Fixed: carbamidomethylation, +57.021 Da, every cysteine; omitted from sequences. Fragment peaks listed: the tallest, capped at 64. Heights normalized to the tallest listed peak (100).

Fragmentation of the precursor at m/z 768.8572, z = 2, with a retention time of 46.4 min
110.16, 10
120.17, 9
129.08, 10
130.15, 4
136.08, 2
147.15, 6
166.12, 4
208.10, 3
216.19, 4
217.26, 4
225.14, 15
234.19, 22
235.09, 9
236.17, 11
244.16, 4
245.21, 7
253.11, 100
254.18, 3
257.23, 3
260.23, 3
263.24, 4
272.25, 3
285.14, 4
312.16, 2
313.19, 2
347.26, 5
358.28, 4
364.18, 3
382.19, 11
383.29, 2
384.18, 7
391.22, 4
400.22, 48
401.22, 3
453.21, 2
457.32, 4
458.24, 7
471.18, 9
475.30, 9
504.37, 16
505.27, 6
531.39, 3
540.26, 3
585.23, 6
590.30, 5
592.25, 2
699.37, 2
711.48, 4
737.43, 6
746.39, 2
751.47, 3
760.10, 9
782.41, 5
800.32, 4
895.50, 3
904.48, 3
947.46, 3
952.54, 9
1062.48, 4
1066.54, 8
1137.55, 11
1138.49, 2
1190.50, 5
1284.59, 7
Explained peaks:
y1: 147.15
y2: 234.19
y3: 347.26
y4: 475.30
y5: 590.30
y6: 737.43
y8: 895.50
y9: 952.54
y10: 1066.54
y11: 1137.55
y12: 1284.59
y13++: 711.48
b2: 253.11
b3: 400.22
b4: 471.18
b5: 585.23
b7: 699.37
b8: 800.32
b9: 947.46
b10: 1062.48
b11: 1190.50
y1-H2O: 129.08
y2-H2O: 216.19
y4-H2O: 457.32
y4-NH3: 458.24
b3-H2O: 382.19
b4-H2O: 453.21
b8-H2O: 782.41
a2: 225.14
precursor-H2O++: 760.10
imm(H): 110.16
imm(F): 120.17
b3-H2O M+1: 383.29
b3 M+1: 401.22
y11 M+1: 1138.49
First choice: DHFANGGTFDQISK (prob. 99%)
Molecular formula: C67H97N19O23
Calculated mass: 1535.7005 Da
Mass error: -0.4 ppm
Bond coverage: 13 of 13
Residues whose order the peaks leave open: none

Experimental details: Sampled organism(s): Salmonella phage SPN3US. Recorded for this sample: material: cells; medium: M9CA medium with glucose. Cleavage enzyme: trypsin. Source instrument: Orbitrap Fusion Lumos. MS2 resolution: low (0.5 m/z tolerance).